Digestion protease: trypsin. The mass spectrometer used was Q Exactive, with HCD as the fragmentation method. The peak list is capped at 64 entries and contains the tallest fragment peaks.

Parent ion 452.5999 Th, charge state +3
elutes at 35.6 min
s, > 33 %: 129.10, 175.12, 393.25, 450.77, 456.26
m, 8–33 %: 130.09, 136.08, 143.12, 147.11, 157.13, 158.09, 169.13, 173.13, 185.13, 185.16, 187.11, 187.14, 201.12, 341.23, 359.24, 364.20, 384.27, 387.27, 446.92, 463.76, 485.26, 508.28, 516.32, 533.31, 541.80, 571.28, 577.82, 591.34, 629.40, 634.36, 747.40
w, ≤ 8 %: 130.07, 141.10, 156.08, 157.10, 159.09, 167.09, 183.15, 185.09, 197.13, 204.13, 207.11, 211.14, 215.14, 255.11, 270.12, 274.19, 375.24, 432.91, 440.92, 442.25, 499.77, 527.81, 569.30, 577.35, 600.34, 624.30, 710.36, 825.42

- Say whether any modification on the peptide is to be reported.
  Yes, record deamidation on N5.

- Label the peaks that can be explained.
  m/z 175.12: y1 +R
m/z 274.19: y2 +V
m/z 387.27: y3 +L
m/z 516.32: y4 +E
m/z 629.40: y5 +I
m/z 393.25: y6++ +R
m/z 450.77: y7++ +N(+0.98)
m/z 508.28: y8++ +D
m/z 185.13: b2 +AL
m/z 341.23: b3 +R
m/z 456.26: b4 +D
m/z 364.20: b6++ +N(+0.98)R
m/z 485.26: b8++ +IE
m/z 541.80: b9++ +L
m/z 591.34: b10++ +V
m/z 158.09: y1-NH3
m/z 442.25: y7-NH3++
m/z 499.77: y8-NH3++
m/z 577.82: y9-NH3++
m/z 634.36: y10-NH3++
m/z 710.36: b6-NH3
m/z 157.13: a2
m/z 446.92: parent-NH3+++

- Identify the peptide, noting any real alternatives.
    ALRDN(+0.98)RIELVR (confidence 99%)

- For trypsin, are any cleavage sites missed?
  2 (after R3 and R6).

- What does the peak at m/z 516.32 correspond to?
  Assignment for m/z 516.32: y4, i.e. the last 4 residues (ELVR), charge 1+.

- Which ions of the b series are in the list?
  b2, b3, b4, b6, b8, b9 and b10.

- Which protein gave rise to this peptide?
  Cell adhesion molecule 2 (CADM2, Q8N3J6), residues 71 to 81.